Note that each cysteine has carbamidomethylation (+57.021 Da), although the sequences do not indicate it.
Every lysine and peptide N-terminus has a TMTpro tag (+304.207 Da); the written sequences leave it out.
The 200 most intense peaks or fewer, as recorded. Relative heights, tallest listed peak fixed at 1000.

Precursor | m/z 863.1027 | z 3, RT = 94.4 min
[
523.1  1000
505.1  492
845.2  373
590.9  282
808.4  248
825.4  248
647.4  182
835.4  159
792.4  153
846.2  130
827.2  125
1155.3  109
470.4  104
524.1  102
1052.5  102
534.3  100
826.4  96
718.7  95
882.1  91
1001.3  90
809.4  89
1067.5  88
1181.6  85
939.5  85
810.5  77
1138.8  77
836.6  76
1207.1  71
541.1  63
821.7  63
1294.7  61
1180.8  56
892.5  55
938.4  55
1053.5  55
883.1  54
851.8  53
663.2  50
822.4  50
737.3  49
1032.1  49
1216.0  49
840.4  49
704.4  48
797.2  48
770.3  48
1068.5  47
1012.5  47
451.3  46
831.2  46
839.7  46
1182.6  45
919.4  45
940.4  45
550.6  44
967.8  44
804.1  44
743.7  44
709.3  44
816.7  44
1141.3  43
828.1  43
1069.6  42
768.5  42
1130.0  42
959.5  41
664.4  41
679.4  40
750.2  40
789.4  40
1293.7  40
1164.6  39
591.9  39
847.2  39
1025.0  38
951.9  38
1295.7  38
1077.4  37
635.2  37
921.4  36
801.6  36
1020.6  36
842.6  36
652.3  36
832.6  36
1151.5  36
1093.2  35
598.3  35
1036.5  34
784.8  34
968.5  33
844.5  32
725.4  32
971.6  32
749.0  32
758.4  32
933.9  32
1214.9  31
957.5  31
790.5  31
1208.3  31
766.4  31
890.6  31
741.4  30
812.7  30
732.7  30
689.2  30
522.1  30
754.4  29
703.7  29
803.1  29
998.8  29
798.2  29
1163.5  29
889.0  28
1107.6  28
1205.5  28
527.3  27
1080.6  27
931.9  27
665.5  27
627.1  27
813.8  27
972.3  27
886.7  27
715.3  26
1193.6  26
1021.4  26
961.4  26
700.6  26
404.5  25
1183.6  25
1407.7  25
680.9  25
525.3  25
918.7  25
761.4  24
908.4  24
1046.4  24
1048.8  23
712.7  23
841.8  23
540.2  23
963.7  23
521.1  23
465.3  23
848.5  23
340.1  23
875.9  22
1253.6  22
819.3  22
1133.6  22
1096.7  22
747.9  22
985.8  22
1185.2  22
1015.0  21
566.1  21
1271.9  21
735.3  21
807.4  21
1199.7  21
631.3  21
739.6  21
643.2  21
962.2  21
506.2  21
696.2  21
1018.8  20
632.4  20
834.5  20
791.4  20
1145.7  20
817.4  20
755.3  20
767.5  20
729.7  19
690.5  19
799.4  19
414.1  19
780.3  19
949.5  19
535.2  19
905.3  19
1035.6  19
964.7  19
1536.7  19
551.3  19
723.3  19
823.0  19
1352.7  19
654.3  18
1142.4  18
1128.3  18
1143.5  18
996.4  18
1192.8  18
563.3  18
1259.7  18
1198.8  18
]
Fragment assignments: y7 = 825.4, y9 = 1052.5, y10 = 1181.6, y11 = 1294.7, y12 = 1407.7, b1 = 465.3, b3 = 709.3, b4 = 808.4, b5 = 939.5, b6 = 1067.5, b6(2+) = 534.3, b7(2+) = 590.9, b8 = 1293.7, b8(2+) = 647.4, b12(2+) = 882.1, b4 isotope = 809.4, y7 isotope = 826.4, b5 isotope = 940.4, y9 isotope = 1053.5, b6 isotope = 1068.5, y10 isotope = 1182.6, y11 isotope = 1295.7
Top hit: CDEVMQLLLENLGNENVHR
Match probability: 0.99
Runners-up: -
Mods: only the fixed ones
Elemental formula: C102[13C]7H180N30[15N]2O36S2
Theoretical neutral mass: 2586.2855 Da
Precursor error: +0.3 ppm
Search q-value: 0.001
Source protein: Importin subunit beta-1 (KPNB1, Q14974)
Taxon: Homo sapiens
Cleavage: one end was not made by the enzyme
Residues whose order the peaks leave open: D2-E3, N11-L12, G13-R19

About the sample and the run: Organism: Homo sapiens. The sample: material: retina (macular punch inferior to fovea); mixed in multiplex: post-mortem interval 12 h and 18 h, 7 donors; fraction: high pH fraction 28% acetonitrile. Enzymatic digestion was performed using trypsin. Instrument: Orbitrap Eclipse (fragmentation by CID). Fragment tolerance: 0.5 m/z.